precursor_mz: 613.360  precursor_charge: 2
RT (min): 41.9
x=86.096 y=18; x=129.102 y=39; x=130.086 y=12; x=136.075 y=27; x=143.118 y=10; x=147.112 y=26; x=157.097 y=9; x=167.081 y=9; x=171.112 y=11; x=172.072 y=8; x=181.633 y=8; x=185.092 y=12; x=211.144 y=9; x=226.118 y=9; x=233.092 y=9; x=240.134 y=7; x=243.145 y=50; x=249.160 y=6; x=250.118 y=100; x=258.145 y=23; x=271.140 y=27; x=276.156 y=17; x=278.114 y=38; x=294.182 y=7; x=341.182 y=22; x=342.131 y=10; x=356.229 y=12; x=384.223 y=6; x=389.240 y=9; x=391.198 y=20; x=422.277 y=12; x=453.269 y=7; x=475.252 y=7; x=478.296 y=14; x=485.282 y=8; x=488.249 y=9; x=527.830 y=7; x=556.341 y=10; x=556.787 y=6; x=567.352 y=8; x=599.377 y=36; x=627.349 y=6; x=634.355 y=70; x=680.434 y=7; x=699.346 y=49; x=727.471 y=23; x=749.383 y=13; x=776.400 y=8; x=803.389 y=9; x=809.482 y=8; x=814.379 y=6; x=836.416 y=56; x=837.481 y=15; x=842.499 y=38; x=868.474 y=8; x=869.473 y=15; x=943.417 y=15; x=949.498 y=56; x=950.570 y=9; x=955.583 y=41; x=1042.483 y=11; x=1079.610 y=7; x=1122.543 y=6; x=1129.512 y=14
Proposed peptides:
- GGGVLDKPIIEK	0.99
Modifications: none
Bonds covered: 9 of 11
Neutral mass: 1224.705 Da
Residues whose order the peaks leave open: P8-I9
Explained peaks: 86.096 Imm-L/I; 129.102 y1-H2O; 130.086 y1-NH3; 147.112 y1; 172.072 b3; 243.145 a4; 258.145 y2-H2O; 271.140 b4; 276.156 y2; 341.182 int. DKP; 356.229 a5; 384.223 b5; 389.240 y3; 453.269 int. PIIE; 478.296 y8^2; 527.830 y9^2; 556.341 y10^2; 599.377 y5; 627.349 b7; 727.471 y6; 837.481 b9; 842.499 y7; 950.570 b10; 955.583 y8; 1079.610 b11
Apparently also in the isolation window: NYLSDPDKFK/2 at m/z 613.80, with 278.114 b2; 294.182 y2; 391.198 b3; 422.277 y3; 634.355 y5; 749.383 y6; 836.416 y7; 949.498 y8

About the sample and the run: The analysed material came from Arabidopsis thaliana. Sample conditions: genotype: DCS2 overexpression (YFP tag); treatment: immunoprecipitation bait DCS2 (YFP tag). The protease used was trypsin. The peptide ions were fragmented by HCD; the mass spectrometer was Orbitrap Fusion.